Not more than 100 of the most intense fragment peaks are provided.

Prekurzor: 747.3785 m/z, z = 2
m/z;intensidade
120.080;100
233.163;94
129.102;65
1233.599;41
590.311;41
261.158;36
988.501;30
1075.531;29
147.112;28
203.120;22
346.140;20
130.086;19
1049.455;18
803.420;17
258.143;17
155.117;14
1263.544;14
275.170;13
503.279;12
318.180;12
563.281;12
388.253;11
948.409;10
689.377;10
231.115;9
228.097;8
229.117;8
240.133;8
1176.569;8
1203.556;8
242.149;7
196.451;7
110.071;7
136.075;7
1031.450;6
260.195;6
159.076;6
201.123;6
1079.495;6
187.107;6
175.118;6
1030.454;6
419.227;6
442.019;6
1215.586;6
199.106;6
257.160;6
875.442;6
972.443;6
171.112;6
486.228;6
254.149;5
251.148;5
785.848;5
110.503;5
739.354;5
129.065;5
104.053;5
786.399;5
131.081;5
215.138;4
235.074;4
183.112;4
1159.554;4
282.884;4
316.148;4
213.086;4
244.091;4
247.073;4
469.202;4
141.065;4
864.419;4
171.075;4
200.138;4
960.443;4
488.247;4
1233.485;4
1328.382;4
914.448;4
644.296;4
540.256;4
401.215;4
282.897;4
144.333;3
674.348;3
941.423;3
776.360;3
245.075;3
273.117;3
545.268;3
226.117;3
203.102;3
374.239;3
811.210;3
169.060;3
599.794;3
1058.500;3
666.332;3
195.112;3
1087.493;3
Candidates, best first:
  FLGTSGQNVSDIQK: 90%
Modified residues: none; Chemical formula: C64H104N18O23; Error: -6.5 ppm; Share of listed intensity explained: 66%; Bond coverage: 12 of 13; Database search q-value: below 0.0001; Protein match: DNA polymerase delta subunit 2 (POLD2, A0A671VL84); Species: Sparus aurata
Identified fragments: y1 147.112; y2 275.170; y3 388.253; y4 503.279; y5 590.311; y6 689.377; y7 803.420; y9 988.501; y10 1075.531; y11 1176.569; y12 1233.599; b2 261.158; b3 318.180; b4 419.227; b6 563.281; y1-H2O 129.102; y1-NH3 130.086; y2-H2O 257.160; y2-NH3 258.143; y7-NH3 786.399; y8-NH3 914.448; y10-NH3 1058.500; y11-NH3 1159.554; y12-H2O 1215.586; b4-H2O 401.215; b5-H2O 488.247; b6-H2O 545.268; a2 233.163; int GT-CO 131.081; int GT-H2O 141.065; int GT 159.076; int LG 171.112; int VS 187.107; int DI-CO 201.123; int DI 229.117; int IQ 242.149; int SGQ 273.117; int SDI 316.148; imm(F) 120.080
Probable co-eluting peptide: VMDVTGDEEEEIK [z=2] - b2 231.115; y2 260.195; b3 346.140; y6 776.360; y8 948.409; y9 1049.455; y11 1263.544

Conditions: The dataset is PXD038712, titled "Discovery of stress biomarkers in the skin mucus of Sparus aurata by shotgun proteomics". Sample from Sparus aurata. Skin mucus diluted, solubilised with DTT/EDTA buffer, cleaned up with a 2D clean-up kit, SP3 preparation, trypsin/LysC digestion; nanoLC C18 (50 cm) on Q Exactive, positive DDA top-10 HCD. Protease used: trypsin. The data come from Q Exactive.